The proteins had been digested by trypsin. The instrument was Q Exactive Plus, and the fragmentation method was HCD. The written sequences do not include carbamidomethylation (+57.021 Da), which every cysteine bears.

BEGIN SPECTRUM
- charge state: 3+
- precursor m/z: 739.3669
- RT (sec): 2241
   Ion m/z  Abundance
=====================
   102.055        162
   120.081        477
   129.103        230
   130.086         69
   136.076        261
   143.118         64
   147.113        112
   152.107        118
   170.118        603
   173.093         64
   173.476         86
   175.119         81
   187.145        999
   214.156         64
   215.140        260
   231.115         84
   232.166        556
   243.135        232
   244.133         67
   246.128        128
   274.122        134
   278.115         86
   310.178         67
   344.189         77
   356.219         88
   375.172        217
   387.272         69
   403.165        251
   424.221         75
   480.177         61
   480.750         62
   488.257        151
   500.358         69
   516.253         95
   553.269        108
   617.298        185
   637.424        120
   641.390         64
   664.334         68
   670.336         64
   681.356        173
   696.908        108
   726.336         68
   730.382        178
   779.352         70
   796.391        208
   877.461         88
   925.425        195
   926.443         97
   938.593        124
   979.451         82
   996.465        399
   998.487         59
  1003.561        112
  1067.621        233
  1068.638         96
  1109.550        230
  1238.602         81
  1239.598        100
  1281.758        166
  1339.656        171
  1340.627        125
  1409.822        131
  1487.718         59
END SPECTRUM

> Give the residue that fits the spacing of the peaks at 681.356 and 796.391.
gap=115.035; residue=aspartate (D); residue mass=115.027

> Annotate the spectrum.
147.113 → y1
310.178 → y2
424.221 → y3
553.269 → y4
681.356 → y5
796.391 → y6
925.425 → y7
996.465 → y8
1109.550 → y9
1238.602 → y10
1339.656 → y11
670.336 → y11(2+)
375.172 → b2
488.257 → b3
617.298 → b4
730.382 → b5
877.461 → b6
129.103 → y1-H2O
130.086 → y1-NH3
664.334 → y5-NH3
779.352 → y6-NH3
979.451 → y8-NH3
480.750 → b7-H2O(2+)
187.145 → a1
215.140 → internal-LE-CO
243.135 → internal-LE
244.133 → internal-DK
246.128 → internal-CL-CO
274.122 → internal-CL
278.115 → internal-NY
356.219 → internal-LEL
403.165 → internal-CLE
516.253 → internal-CLEL
102.055 → imm(E)
120.081 → imm(F)
136.076 → imm(Y)
1239.598 → y10 M+1

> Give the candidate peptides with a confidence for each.
K(+86.04)CLELFTELAEDKENYK, probability 0.90